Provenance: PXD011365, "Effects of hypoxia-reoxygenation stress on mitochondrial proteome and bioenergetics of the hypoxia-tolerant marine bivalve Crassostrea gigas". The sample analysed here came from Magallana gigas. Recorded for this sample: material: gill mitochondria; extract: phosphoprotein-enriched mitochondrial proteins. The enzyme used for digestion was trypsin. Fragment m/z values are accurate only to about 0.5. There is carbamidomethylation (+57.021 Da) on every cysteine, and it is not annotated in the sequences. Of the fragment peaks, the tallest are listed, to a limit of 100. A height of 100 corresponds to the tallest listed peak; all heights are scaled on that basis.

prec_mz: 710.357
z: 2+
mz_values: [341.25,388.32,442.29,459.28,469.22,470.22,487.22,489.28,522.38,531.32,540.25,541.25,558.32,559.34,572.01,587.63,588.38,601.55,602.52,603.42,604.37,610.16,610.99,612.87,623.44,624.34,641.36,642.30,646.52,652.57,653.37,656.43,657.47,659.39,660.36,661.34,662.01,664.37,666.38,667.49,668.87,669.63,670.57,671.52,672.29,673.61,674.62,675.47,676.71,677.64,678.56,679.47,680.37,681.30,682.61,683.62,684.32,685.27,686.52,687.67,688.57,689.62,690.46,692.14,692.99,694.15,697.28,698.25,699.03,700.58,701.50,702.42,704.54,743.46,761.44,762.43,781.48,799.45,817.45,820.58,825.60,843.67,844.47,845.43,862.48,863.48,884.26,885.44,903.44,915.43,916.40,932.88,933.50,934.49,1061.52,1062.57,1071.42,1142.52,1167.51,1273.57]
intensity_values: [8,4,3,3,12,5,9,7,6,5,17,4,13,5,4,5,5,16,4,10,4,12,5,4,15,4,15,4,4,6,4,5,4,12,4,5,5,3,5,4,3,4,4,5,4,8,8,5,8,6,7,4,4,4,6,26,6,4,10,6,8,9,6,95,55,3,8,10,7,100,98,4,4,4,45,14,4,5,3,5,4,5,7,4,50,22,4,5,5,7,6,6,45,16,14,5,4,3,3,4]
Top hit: EASAQATGTNTGALK
Est. probability: 0.99
Elemental formula: C57H98N18O24 | Intensity explained: 35% | Bond coverage: 8 of 14 | Order not fixed by the main ion series: E1-A4, G8-T9, G12-L14
Fragment matches: 388.32 = y4; 489.28 = y5; 603.42 = y6; 761.44 = y8; 862.48 = y9; 933.50 = y10; 1061.52 = y11; 487.22 = b5; 558.32 = b6; 659.39 = b7; 817.45 = b9; 1273.57 = b14; 743.46 = y8-H2O; 844.47 = y9-H2O; 601.55 = y13-H2O++; 341.25 = b4-H2O; 469.22 = b5-H2O; 540.25 = b6-H2O; 641.36 = b7-H2O; 698.25 = b8-H2O; 799.45 = b9-H2O; 1071.42 = b12-H2O; 1142.52 = b13-H2O; 459.28 = a5; 559.34 = b6 M+1; 604.37 = y6 M+1; 660.36 = b7 M+1; 762.43 = y8 M+1; 863.48 = y9 M+1; 934.49 = y10 M+1; 1062.57 = y11 M+1